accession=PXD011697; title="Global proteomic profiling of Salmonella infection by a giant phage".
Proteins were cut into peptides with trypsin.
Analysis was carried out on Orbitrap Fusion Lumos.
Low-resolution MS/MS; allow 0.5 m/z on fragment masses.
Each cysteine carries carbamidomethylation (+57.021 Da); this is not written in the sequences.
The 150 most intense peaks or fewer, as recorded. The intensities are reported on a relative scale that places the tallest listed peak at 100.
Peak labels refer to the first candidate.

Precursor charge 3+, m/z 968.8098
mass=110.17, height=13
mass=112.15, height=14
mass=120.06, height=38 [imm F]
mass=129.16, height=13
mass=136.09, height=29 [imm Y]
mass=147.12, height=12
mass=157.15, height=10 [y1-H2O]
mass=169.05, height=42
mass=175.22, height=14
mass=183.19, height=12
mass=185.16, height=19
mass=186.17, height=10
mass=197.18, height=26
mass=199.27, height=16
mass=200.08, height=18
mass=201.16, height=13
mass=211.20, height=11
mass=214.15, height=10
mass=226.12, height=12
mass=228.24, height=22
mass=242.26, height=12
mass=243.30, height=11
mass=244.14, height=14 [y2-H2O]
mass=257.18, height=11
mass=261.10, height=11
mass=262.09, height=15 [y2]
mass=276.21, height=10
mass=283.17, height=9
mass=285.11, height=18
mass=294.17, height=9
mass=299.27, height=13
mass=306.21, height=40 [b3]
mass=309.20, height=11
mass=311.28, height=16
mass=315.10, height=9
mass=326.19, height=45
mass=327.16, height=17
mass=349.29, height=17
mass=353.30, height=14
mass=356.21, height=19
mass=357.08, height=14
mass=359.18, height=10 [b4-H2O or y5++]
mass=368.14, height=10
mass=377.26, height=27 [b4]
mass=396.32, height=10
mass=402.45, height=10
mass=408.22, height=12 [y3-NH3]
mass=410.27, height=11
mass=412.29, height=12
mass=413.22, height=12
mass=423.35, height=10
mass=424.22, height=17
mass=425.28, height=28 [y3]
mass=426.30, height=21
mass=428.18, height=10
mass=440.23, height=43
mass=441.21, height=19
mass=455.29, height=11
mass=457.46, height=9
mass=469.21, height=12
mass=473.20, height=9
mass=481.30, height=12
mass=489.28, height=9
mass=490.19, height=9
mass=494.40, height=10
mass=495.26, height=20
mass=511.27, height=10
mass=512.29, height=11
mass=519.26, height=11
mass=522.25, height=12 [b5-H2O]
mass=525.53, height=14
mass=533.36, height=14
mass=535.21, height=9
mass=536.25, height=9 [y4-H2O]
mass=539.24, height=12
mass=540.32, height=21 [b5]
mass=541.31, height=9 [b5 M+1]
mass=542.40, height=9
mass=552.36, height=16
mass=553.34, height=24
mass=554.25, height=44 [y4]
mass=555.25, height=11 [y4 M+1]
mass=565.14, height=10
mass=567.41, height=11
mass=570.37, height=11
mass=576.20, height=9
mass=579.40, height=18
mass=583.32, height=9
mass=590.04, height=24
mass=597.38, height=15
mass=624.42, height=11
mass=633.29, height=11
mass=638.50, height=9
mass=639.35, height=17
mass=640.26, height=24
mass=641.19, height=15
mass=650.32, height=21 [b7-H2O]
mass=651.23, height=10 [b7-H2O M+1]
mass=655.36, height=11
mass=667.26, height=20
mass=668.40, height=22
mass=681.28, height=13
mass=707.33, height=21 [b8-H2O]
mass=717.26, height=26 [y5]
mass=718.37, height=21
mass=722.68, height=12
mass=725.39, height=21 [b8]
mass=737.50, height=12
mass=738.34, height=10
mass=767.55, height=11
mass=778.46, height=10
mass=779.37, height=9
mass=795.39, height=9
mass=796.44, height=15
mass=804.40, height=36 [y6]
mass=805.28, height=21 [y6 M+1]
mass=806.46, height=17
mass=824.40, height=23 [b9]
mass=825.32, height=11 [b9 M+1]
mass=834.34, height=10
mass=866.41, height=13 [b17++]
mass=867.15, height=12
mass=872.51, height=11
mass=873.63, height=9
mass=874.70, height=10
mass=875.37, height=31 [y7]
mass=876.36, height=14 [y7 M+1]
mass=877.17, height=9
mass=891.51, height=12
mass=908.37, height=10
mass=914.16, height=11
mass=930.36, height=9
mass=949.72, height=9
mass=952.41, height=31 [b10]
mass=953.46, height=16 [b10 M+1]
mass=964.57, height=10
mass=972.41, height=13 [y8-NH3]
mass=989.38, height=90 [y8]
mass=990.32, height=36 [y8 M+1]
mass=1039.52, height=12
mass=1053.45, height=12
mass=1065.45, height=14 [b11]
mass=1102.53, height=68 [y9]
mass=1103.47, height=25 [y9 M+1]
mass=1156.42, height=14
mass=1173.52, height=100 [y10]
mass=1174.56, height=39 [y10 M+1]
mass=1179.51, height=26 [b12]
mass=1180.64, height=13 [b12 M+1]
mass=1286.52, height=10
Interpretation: TGFAYGAGVQINPVENIAINASYEYSR
Estimated probability: 0.99
Chemical formula: C130H194N34O42 | Theoretical neutral mass: 2903.4090 Da | Intensity explained: 41% | Precursor neutral mass: 2903.408 Da